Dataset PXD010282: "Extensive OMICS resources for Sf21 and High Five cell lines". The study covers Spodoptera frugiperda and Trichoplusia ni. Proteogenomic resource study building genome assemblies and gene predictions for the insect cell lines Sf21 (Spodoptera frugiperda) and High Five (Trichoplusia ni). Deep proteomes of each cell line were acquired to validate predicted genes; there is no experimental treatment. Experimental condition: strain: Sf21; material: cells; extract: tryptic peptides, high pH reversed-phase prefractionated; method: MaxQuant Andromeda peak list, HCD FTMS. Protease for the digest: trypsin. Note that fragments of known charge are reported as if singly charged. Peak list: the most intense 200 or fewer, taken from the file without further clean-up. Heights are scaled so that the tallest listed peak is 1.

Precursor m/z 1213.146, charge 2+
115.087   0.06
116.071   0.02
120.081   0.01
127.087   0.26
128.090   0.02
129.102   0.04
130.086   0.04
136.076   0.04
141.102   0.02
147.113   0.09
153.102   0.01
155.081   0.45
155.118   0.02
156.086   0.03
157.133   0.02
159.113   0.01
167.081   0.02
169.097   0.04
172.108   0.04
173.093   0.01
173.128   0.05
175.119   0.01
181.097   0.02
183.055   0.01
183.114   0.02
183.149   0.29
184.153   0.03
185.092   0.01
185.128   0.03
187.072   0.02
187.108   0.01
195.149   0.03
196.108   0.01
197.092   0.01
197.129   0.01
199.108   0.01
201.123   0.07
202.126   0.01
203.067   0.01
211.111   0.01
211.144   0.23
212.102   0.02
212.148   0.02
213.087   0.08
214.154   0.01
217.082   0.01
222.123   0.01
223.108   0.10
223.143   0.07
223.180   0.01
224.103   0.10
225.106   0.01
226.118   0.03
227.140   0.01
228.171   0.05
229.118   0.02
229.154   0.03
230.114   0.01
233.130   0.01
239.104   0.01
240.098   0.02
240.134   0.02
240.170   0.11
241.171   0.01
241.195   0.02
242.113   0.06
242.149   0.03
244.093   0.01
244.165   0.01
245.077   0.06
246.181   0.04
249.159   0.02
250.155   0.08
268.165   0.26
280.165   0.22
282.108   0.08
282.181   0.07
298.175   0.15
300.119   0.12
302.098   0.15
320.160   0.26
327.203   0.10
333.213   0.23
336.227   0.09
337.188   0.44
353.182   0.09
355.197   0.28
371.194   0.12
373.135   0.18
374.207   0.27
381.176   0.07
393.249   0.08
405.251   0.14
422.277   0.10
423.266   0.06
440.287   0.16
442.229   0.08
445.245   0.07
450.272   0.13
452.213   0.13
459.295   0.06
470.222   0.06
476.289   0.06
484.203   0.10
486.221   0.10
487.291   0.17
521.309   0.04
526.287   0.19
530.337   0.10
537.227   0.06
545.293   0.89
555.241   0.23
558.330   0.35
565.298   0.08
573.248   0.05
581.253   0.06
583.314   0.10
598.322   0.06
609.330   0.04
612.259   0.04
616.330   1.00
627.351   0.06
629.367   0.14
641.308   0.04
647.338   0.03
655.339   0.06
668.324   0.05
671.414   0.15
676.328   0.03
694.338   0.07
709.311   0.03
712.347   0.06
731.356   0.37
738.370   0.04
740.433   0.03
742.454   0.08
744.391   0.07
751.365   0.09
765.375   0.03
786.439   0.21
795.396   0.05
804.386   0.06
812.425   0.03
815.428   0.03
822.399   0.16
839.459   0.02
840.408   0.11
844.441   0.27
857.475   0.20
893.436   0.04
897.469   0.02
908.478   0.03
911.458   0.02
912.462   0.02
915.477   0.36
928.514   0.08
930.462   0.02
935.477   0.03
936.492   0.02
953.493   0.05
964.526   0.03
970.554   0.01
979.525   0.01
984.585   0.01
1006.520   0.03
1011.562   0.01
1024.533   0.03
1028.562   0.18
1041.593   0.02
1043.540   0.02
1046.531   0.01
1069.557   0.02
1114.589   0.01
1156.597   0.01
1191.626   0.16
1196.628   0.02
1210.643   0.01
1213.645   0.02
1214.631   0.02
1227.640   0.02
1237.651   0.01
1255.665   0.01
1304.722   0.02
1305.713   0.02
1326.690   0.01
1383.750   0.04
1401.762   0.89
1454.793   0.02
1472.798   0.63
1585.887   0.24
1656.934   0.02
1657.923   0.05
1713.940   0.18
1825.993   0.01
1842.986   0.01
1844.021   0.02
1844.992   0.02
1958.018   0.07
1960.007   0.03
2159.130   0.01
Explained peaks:
- y1, 147.113
- y2, 246.181
- y3, 333.213
- y5, 545.293
- y6, 616.330
- y7, 731.356
- y8, 844.441
- y9, 915.477
- y10, 1028.562
- y11, 1191.626
- y13, 1401.762
- y14, 1472.798
- y15, 1585.887
- y16, 1656.934
- y17, 1713.940
- y17^2+, 857.475
- y18, 1842.986
- y19, 1958.018
- b2, 155.081
- b3, 268.165
- b4, 355.197
- b6, 583.314
- b7, 712.347
- b9, 840.408
- b10, 953.493
- b11, 1024.533
- y1-H2O, 129.102
- y1-NH3, 130.086
- y2-H2O, 228.171
- y2-NH3, 229.154
- y6-H2O, 598.322
- y9-H2O, 897.469
- y13-H2O, 1383.750
- y14-H2O, 1454.793
- b3-H2O, 250.155
- b4-H2O, 337.188
- b5-H2O, 450.272
- b6-H2O, 565.298
- b7-H2O, 694.338
- b8-H2O, 751.365
- b9-H2O, 822.399
- b10-H2O, 935.477
- b11-H2O, 1006.520
- a2, 127.087
- a3, 240.170
- a4, 327.203
- AP-CO internal, 141.102
- AI-CO internal, 157.133
- SV-CO internal, 159.113
- AP internal, 169.097
- LS-CO internal, 173.128
- LS-H2O internal, 183.114
- PL-CO internal, 183.149
- PD-CO internal, 185.092
- AI internal, 185.128
- EG internal, 187.072
- SV internal, 187.108
- LS internal, 201.123
- DS internal, 203.067
- PL internal, 211.144
- PD internal, 213.087
- DE-CO internal, 217.082
- ID internal, 229.118
- GAI internal, 242.149
- DE internal, 245.077
- PLS-H2O internal, 280.165
- PDS-H2O internal, 282.108
- IAP internal, 282.181
- PLS internal, 298.175
- PDS internal, 300.119
- DEG internal, 302.098
- EGAI internal, 371.194
- DEGA internal, 373.135
- PLY internal, 374.207
- APLY internal, 445.245
- PLYL internal, 487.291
- PLSID internal, 526.287
- PLYLA internal, 558.330
- PLYLAL internal, 671.414
- Imm-Y, 136.076
- a2 M+1, 128.090
- b2 M+1, 156.086
- PL-CO internal M+1, 184.153
- LS internal M+1, 202.126
- PL internal M+1, 212.148
- a3 M+1, 241.171
Best candidate: GPLSIDEGAIAPLYLALDAPDSVK
Probability: 99%
PTMs: none
Chemical formula: C110H177N25O36
Calculated monoisotopic mass: 2424.2788 Da
Matched intensity: 72%
Cleavages seen: 20 of 23